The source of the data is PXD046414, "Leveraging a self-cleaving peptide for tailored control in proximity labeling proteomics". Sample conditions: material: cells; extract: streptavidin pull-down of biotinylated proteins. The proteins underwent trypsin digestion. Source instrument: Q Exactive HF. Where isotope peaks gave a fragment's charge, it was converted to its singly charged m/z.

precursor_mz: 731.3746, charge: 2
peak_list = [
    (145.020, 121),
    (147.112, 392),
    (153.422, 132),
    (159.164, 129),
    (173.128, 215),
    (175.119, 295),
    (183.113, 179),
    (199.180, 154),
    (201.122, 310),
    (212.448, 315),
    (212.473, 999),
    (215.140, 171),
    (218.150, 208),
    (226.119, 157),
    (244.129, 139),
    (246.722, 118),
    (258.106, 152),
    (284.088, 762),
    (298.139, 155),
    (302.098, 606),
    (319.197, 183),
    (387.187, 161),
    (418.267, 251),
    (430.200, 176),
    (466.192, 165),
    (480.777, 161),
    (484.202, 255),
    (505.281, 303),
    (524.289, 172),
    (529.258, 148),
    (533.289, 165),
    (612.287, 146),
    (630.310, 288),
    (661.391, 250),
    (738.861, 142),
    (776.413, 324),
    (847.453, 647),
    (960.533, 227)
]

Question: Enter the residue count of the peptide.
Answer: Residues: 14.

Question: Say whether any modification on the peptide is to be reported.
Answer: Negative.

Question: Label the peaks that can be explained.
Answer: [(147.11, "y1"), (201.12, "y2-NH3"), (218.15, "y2"), (244.13, "internal DK"), (284.09, "b3-H2O"), (302.10, "b3"), (319.20, "y3"), (387.19, "internal SLAD"), (418.27, "y4"), (480.78, "y9^2+"), (484.20, "b5-H2O"), (524.29, "y10^2+"), (533.29, "y5"), (661.39, "y6"), (776.41, "y7"), (847.45, "y8"), (960.53, "y9")]

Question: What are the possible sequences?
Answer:
- EGDLSLADKDVTAK (almost certain)

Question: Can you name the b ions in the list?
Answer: b3.

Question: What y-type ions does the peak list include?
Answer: y1, y2, y3, y4, y5, y6, y7, y8, y9 and y10.

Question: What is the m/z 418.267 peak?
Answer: The signal at m/z 418.267 is annotated y4: the last 4 residues (VTAK), charge 1+.

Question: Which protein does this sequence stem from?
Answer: Protein AHNAK2 (AHNAK2, Q8IVF2), residues 981 to 994.